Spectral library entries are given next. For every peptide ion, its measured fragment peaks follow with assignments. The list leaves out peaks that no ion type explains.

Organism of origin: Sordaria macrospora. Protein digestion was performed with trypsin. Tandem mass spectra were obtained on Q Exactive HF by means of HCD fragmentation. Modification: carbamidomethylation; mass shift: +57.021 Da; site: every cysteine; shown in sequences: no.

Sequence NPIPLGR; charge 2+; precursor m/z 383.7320
1. 70.066 [32] P immonium
2. 86.097 [45] L/I immonium
3. 87.056 [3] a1
4. 112.088 [2] R-NH3 immonium
5. 158.092 [2] y1-NH3
6. 175.119 [12] y1
7. 183.150 [27] int(PI-CO)
8. 184.109 [5] a2
9. 195.077 [12] b2-NH3
10. 211.145 [11] int(PI)
11. 212.103 [7] b2
12. 221.644 [4] y4++
13. 232.141 [7] y2
14. 307.177 [3] b3-H2O
15. 308.161 [29] b3-NH3
16. 325.188 [12] b3
17. 328.199 [3] y3-NH3
18. 345.225 [8] y3
19. 424.267 [5] y4-H2O
20. 425.252 [7] y4-NH3
21. 442.278 [100] y4
22. 538.331 [1] y5-NH3
23. 555.362 [7] y5
Conf.: 0.99

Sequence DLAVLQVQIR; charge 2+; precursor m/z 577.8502
1. 86.097 [56] L/I immonium
2. 143.118 [11] int(AV-CO)
3. 157.134 [24] int(LA-CO)
4. 158.094 [2] y1-NH3
5. 171.113 [7] int(AV)
6. 175.119 [21] y1
7. 185.128 [13] int(LA)
8. 201.124 [100] a2
9. 228.133 [3] int(QV)
10. 229.119 [94] b2
11. 242.150 [8] int(LQ)
12. 288.203 [4] y2
13. 300.156 [72] b3
14. 341.219 [3] int(VLQ)
15. 399.226 [12] b4
16. 416.259 [8] y3
17. 515.330 [20] y4
18. 626.362 [3] y5-NH3
19. 643.389 [43] y5
20. 756.475 [83] y6
21. 855.543 [30] y7
22. 926.582 [30] y8
Conf.: 0.99

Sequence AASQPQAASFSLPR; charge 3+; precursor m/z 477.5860
1. 101.072 [13] Q immonium
2. 115.087 [63] a2
3. 120.081 [100] F immonium
4. 143.082 [38] b2
5. 158.094 [6] y1-NH3
6. 175.119 [32] y1
7. 198.088 [7] int(SQ-H2O)
8. 198.123 [5] int(QP-CO)
9. 216.098 [25] int(SQ)
10. 226.118 [52] int(QP)
11. 255.146 [48] y2-NH3
12. 272.171 [26] y2
13. 297.156 [29] int(PQA)
14. 358.170 [13] b4
15. 368.194 [12] int(PQAA)
16. 385.254 [13] y3
17. 472.289 [77] y4
18. 619.355 [39] y5
19. 636.300 [6] b7-H2O
20. 654.321 [6] b7
21. 688.371 [5] y6-H2O
22. 706.387 [69] y6
23. 777.429 [12] y7
24. 830.453 [7] y8-H2O
25. 848.466 [41] y8
26. 1073.562 [8] y10
Conf.: 0.99

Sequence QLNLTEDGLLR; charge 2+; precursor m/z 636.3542
1. 101.071 [8] a1
2. 175.119 [31] y1
3. 200.139 [8] int(LN-CO)
4. 214.156 [66] a2
5. 224.140 [28] b2-H2O
6. 225.123 [26] b2-NH3
7. 228.136 [4] int(LN)
8. 242.150 [21] b2
9. 288.203 [8] y2
10. 338.182 [18] b3-H2O
11. 339.166 [68] b3-NH3
12. 356.193 [19] b3
13. 451.267 [4] b4-H2O
14. 458.309 [68] y4
15. 573.339 [30] y5
16. 627.343 [5] precursor-H2O++
17. 702.379 [48] y6
18. 803.428 [100] y7
19. 916.517 [36] y8
20. 1013.522 [14] y9-NH3
21. 1030.552 [72] y9
Conf.: 0.99

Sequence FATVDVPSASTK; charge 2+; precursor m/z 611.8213
1. 120.081 [100] F immonium
2. 129.102 [8] y1-H2O
3. 130.086 [4] y1-NH3
4. 147.113 [5] y1
5. 173.092 [5] int(AT)
6. 173.129 [39] int(TV-CO)
7. 183.113 [13] int(TV-H2O)
8. 191.118 [47] a2
9. 201.123 [12] int(TV)
10. 219.113 [43] b2
11. 238.119 [5] int(PSA-H2O)
12. 248.161 [3] y2
13. 256.127 [3] int(PSA)
14. 298.140 [5] int(TVD-H2O)
15. 302.150 [26] b3-H2O
16. 316.152 [18] int(TVD)
17. 320.160 [12] b3
18. 335.191 [14] y3
19. 343.160 [9] int(PSAS)
20. 401.219 [4] b4-H2O
21. 406.232 [4] y4
22. 516.246 [3] b5-H2O
23. 572.301 [10] y6-H2O
24. 590.316 [86] y6
25. 689.383 [25] y7
26. 804.412 [49] y8
27. 903.484 [17] y9
28. 1004.519 [5] y10
Conf.: 0.99